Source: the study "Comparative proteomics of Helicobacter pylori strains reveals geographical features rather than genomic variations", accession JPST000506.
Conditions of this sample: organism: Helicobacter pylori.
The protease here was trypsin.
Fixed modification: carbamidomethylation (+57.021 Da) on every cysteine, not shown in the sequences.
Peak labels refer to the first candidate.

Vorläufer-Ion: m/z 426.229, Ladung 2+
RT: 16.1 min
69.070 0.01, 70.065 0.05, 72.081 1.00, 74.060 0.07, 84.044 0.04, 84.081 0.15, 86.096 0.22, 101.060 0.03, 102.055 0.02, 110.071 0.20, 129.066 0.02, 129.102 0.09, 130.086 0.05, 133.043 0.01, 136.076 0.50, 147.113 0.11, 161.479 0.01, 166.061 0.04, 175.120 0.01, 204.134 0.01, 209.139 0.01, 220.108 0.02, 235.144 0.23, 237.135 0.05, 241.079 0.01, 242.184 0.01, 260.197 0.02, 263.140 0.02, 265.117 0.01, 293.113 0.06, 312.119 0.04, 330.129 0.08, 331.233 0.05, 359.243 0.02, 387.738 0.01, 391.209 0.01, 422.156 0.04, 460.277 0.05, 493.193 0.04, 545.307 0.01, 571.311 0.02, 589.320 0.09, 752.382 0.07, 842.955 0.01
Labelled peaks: [(147.113, "y1"), (260.197, "y2"), (331.233, "y3"), (460.277, "y4"), (589.320, "y5"), (752.382, "y6"), (263.140, "b2"), (129.102, "y1-H2O"), (130.086, "y1-NH3"), (242.184, "y2-H2O"), (571.311, "y5-H2O"), (235.144, "a2"), (265.117, "YE-CO internal"), (293.113, "YE internal"), (312.119, "EEA-H2O internal"), (330.129, "EEA internal"), (422.156, "YEE internal"), (493.193, "YEEA internal"), (72.081, "imm. V"), (84.044, "imm. E-H2O"), (84.081, "imm. K-NH3"), (86.096, "imm. L/I"), (102.055, "imm. E"), (136.076, "imm. Y")]
Top candidate: VYEEAIK
Estimated confidence: high
Molecular formula: C39H62N8O13; Calculated monoisotopic mass: 850.4436 Da; Backbone bonds with an ion: 6 of 6; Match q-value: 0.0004; Measured neutral mass: 850.443 Da; Residues the ladder does not order: none